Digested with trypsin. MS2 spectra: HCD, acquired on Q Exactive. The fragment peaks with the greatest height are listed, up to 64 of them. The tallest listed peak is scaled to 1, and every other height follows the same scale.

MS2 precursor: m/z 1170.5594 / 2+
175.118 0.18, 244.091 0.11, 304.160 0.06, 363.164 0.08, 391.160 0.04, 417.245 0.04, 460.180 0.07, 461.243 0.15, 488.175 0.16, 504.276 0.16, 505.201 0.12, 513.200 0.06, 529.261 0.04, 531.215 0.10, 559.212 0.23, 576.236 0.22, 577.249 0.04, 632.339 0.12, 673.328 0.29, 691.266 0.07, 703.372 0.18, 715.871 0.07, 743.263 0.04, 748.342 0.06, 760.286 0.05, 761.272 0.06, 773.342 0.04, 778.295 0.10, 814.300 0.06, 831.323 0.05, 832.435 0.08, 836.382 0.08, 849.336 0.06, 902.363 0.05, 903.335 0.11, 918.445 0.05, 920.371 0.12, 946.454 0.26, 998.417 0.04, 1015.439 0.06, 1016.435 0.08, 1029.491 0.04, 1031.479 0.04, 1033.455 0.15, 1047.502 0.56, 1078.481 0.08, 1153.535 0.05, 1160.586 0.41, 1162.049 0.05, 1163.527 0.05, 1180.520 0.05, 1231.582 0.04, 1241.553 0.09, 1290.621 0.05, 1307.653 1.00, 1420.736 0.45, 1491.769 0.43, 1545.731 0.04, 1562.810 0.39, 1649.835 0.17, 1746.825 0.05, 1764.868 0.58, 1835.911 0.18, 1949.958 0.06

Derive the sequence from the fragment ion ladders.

A neutral mass of 2339.104 Da follows from the precursor at m/z 1170.5594 with charge 2+.

The y-ion series, read from the C-terminus, with a start of 19.018 (water plus a proton):
y1 175.118: +156.100 = R
y2 304.160: +129.042 = E
y3 417.245: +113.085 = L/I
y4 504.276: +87.031 = S
y5 632.339: +128.063 = Q
y6 703.372: +71.033 = A
y8 946.454: +243.082 = perhaps D + Q, or E + N, or G + W (order unknown)
y9 1047.502: +101.048 = T
y10 1160.586: +113.084 = L/I
y11 1307.653: +147.067 = F
y12 1420.736: +113.083 = L/I
y13 1491.769: +71.033 = A
y14 1562.810: +71.041 = A
y15 1649.835: +87.025 = S
y16 1764.868: +115.033 = a gap consistent with D
y17 1835.911: +71.043 = A
y18 1949.958: +114.047 = N
Interval from the last y ion to the full peptide (MH+): 390.15 = an unread stretch

b series, read from the N-terminus, beginning at a proton (1.007):
b ion 244.091: +243.084 = perhaps D + Q, or E + N, or G + W (order unknown)
b ion 391.160: +147.069 = F
b ion 505.201: +114.041 = N
b ion 576.236: +71.035 = A
b ion 691.266: +115.030 = a gap consistent with D
b ion 778.295: +87.029 = S
b ion 849.336: +71.041 = A
b ion 920.371: +71.035 = A
b ion 1033.455: +113.084 = L/I
b ion 1180.520: +147.065 = F

Combined: {243.084}FNA{115.030}SAALFLT{243.082}AQSLER. These steps give only the mass of each gap. Each L may be isoleucine.

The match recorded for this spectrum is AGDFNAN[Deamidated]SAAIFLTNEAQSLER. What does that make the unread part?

The gap of 243.084 is AGD, calculated 243.086.
The gap of 115.030 is N[Deamidated], calculated 115.027.
The gap of 243.082 is NE, calculated 243.086.
Whole peptide: calculated 2339.103 Da, measured 2339.104.

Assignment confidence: 99%
Peak assignments:
- y1, 175.118
- b3, 244.091
- y2, 304.160
- a4, 363.164
- b4, 391.160
- y3, 417.245
- b5-NH3, 488.175
- y4, 504.276
- b5, 505.201
- b6-NH3, 559.212
- b6, 576.236
- y5, 632.339
- b7, 691.266
- y6, 703.372
- b8-H2O, 760.286
- b8-NH3, 761.272
- b8, 778.295
- b9-H2O, 831.323
- b9, 849.336
- b10-H2O, 902.363
- b10-NH3, 903.335
- b10, 920.371
- y8, 946.454
- b11-H2O, 1015.439
- b11-NH3, 1016.435
- y9-H2O, 1029.491
- b11, 1033.455
- y9, 1047.502
- y10, 1160.586
- p-NH3^2+, 1162.049
- b12, 1180.520
- y11-NH3, 1290.621
- y11, 1307.653
- y12, 1420.736
- y13, 1491.769
- y14, 1562.810
- y15, 1649.835
- y16, 1764.868
- y17, 1835.911
- y18, 1949.958